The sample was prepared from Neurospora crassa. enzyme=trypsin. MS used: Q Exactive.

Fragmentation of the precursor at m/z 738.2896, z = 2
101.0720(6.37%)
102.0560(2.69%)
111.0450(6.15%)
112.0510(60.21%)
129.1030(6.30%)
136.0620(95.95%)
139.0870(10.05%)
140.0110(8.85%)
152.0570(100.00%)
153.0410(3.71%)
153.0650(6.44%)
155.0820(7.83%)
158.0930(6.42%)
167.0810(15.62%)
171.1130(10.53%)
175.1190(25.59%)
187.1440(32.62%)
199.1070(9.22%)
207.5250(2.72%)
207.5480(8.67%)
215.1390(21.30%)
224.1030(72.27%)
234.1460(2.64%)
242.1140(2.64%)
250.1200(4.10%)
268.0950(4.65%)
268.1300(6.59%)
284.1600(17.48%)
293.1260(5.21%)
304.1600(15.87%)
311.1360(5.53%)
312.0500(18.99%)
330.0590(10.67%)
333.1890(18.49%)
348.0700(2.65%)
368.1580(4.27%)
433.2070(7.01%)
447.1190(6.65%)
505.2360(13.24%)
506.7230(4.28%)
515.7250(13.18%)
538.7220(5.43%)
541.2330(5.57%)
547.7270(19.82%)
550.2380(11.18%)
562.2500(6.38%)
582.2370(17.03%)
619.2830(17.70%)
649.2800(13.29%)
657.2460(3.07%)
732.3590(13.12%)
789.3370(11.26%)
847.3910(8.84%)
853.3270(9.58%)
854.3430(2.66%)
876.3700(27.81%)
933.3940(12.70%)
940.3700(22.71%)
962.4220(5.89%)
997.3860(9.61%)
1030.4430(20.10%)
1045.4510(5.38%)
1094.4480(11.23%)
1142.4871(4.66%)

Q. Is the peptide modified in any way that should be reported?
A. Yes - phosphorylation on S3 and oxidation on M8.

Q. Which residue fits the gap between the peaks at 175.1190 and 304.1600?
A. The gap equals 129.0410 and corresponds to glutamate (E), which has a residue mass of 129.0426.

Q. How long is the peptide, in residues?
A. Its length is 13 residues.

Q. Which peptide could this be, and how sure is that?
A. TLS(+79.97)PGSGM(+15.99)SEEER
Certainty: firm, 99%

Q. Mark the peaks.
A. y1 (175.1190) | y2 (304.1600) | y3 (433.2070) | y4 (562.2500) | y5 (649.2800) | y7 (853.3270) | y8 (940.3700) | y9 (997.3860) | y10 (1094.4480) | y10²⁺ (547.7270) | b2 (215.1390) | y1-NH3 (158.0930) | y7-CH4SO (789.3370) | y8-CH4SO (876.3700) | y9-CH4SO (933.3940) | y10-CH4SO (1030.4430) | y10-CH4SO²⁺ (515.7250) | y10-H2O²⁺ (538.7220) | y11-H3PO4²⁺ (582.2370) | b3-H3PO4 (284.1600) | a2 (187.1440) | internal PGS-H2O (224.1030) | internal PGS (242.1140) | immonium E (102.0560)

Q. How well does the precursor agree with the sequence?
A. From the calculated m/z, 738.2896, an error of 0.0 ppm follows.